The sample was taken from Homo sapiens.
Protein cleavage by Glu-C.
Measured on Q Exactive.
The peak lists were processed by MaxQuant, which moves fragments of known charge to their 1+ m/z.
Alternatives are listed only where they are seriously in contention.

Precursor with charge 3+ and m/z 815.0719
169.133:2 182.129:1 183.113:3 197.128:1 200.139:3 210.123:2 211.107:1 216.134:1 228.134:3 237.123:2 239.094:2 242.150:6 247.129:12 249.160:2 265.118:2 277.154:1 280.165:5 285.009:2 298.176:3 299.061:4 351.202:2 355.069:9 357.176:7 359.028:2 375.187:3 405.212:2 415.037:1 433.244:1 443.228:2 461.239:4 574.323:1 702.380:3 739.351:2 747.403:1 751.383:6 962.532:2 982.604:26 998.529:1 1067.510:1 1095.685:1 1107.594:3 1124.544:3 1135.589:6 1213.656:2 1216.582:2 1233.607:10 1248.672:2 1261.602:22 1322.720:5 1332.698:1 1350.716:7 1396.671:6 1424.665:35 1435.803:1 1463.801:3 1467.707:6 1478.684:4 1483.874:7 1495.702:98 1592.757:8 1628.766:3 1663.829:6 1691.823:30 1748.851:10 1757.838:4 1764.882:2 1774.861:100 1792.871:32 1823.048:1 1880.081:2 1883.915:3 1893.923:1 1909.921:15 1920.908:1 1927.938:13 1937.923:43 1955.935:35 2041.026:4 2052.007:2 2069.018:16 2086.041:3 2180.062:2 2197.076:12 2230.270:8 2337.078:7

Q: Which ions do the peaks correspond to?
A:
| m/z | ion |
|---|---|
| 1774.861 | b16-18 |
| 1495.702 | b13 |
| 1937.923 | b17-18 |
| 1955.935 | b17 |
| 1424.665 | b12 |
| 1792.871 | b16 |
| 1691.823 | b15 |
| 1261.602 | b11 |
| 2069.018 | b18 |
| 1927.938 | a17 |
| 2197.076 | b19 |
| 247.129 | y2 |
| 1233.607 | a11 |
| 1592.757 | b14 |
| 357.176 | y3-18 |
| 1396.671 | a12 |
| 1663.829 | a15 |
| 751.383 | b6 |
| 242.150 | int. QI |
| 1467.707 | a13 |
| 280.165 | int. PVT-18 |
| 461.239 | int. PVTY |
| 1478.684 | b13-17 |
| 2041.026 | a18 |
| 1124.544 | b10 |
| 375.187 | y3 |
| 200.139 | int. QV-28 |
| 228.134 | int. QV |
| 702.380 | int. PVTYIQ |
| 298.176 | int. PVT |
| 249.160 | int. YI-28 |
| 265.118 | int. TY |
| 1764.882 | a16 |
| 169.133 | int. PV-28 |
| 237.123 | int. TY-28 |
| 2052.007 | b18-17 |
| 2180.062 | b19-17 |
| 405.212 | int. YIQ |
| 739.351 | b13-18^2+ |
| 277.154 | int. YI |
| 197.128 | int. PV |
| 574.323 | int. PVTYI |

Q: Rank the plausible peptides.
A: RHQITDTTNGHYAPVTYIQVE (very strong)

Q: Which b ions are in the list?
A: b6, b10, b11, b12, b13, b14, b15, b16, b17, b18 and b19.

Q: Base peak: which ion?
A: m/z 1774.861 is assigned as b16-18, that is, the first 16 residues (RHQITDTTNGHYAPVT), charge 1+ after loss of water.

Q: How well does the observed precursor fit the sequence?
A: The deviation from the calculated m/z of 815.0715 is +0.4 ppm.

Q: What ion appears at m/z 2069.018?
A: You are looking at b18 at m/z 2069.018, which corresponds to the first 18 residues (RHQITDTTNGHYAPVTYI), charge 1+.